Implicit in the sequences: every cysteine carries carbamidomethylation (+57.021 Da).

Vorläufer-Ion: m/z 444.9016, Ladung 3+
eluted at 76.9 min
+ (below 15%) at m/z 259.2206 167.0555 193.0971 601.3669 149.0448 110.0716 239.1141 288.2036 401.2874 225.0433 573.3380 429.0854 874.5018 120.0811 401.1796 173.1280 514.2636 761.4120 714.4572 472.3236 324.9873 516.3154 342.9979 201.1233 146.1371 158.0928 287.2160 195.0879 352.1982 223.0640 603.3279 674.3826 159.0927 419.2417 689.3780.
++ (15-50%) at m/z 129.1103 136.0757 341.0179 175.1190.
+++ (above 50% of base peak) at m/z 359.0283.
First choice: GYTHLSTGDLLR
Estimated probability: 99%
Modifications: none | Chemical formula: C58H93N17O19 | Protein match: Adenylate kinase isoenzyme 1 (AK1, P00568) | Location: 33-44 | Precursor neutral mass: 1331.683 Da | Peptide ends: one end was not made by the enzyme | Stretches of unproven order: G1-H4
Ion assignments: immonium H 110.0716, immonium Y 136.0757, y1-NH3+ 158.0928, y1+ 175.1190, a2+ 193.0971, y2+ 288.2036, int THL 352.1982, y3+ 401.2874, y4+ 516.3154, y5+ 573.3380, y6+ 674.3826, y7+ 761.4120, y8+ 874.5018

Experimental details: The sample is from Homo sapiens. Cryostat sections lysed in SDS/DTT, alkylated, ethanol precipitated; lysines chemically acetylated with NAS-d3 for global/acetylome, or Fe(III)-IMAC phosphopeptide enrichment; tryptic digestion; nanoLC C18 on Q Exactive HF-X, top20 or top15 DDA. Sample details: material: brain tissue, entorhinal cortex; clinical group: Alzheimer's disease (Braak stage III-IV); extract: NAS-d3 chemical acetylation, unenriched peptides (global proteome and acetylome). The digestion used trypsin. Frag. method: HCD.